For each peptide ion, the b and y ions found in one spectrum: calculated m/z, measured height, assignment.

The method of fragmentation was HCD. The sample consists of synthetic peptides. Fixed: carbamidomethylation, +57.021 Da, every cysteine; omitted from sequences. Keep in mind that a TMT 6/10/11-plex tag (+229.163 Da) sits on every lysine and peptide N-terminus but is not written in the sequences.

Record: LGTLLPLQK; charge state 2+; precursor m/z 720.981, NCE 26
343.254 240 b1
376.276 150 y1
400.276 70 b2
501.323 140 b3
504.334 90 y2
614.407 310 b4
617.418 30 y3
714.471 999 y4
727.492 849 b5
827.555 260 y5
937.628 50 b7
940.639 100 y6
1041.687 60 y7
1065.687 110 b8
1098.708 240 y8

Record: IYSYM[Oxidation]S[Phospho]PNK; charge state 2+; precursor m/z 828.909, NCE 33
343.254 400 b1
376.276 240 y1
490.319 30 y2
506.318 200 b2
587.371 999 y3
593.350 140 b3
657.786 10 y8^2+
754.370 30 y4
756.413 210 b4
903.448 40 b5
1314.564 20 y8

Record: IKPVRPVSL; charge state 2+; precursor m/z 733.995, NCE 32
219.134 40 y2
343.254 330 b1
415.255 120 y4
448.820 70 b4^2+
526.871 999 b5^2+
562.871 160 y8^2+
571.356 70 y5
575.397 30 b6^2+
624.931 190 b7^2+
668.447 230 b8^2+
670.425 20 y6
700.512 370 b2
767.477 370 y7
896.633 60 b4
1052.734 30 b5
1124.735 200 y8

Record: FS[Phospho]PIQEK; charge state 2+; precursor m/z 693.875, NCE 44
376.276 999 y1
377.239 759 b1
505.318 460 y2
544.237 30 b2
633.377 549 y3
746.461 140 y4
843.514 569 y5

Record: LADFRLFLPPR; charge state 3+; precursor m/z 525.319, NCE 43
175.119 230 y1
185.116 10 y3^2+
272.172 60 y2
343.254 120 b1
369.224 270 y3
414.291 120 b2
416.748 80 b5^2+
449.785 30 y7^2+
473.290 50 b6^2+
482.309 110 y4
523.319 999 y8^2+
529.318 799 b3
546.824 170 b7^2+
603.366 110 b8^2+
616.351 10 y10^2+
629.377 140 y5
676.387 30 b4
742.461 150 y6

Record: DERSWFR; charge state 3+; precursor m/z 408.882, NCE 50
175.119 959 y1
315.674 130 b3^2+
322.187 380 y2
345.197 999 b1
376.204 20 y5^2+
440.725 20 y6^2+
474.240 150 b2
508.267 120 y3
595.299 180 y4

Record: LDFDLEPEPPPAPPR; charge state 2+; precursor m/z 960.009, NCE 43
175.119 150 y1
272.172 60 y2
343.254 210 b1
369.224 300 y3
440.262 40 y4
458.281 599 b2
537.314 100 y5
600.325 10 y11^2+
605.350 80 b3
634.367 140 y6
720.377 749 b4
731.420 999 y7
833.461 160 b5
957.515 200 y9
962.503 260 b6
1059.556 30 b7
1086.558 20 y10
1188.599 90 b8
1199.642 90 y11
1314.669 20 y12
1461.737 40 y13
1576.764 20 y14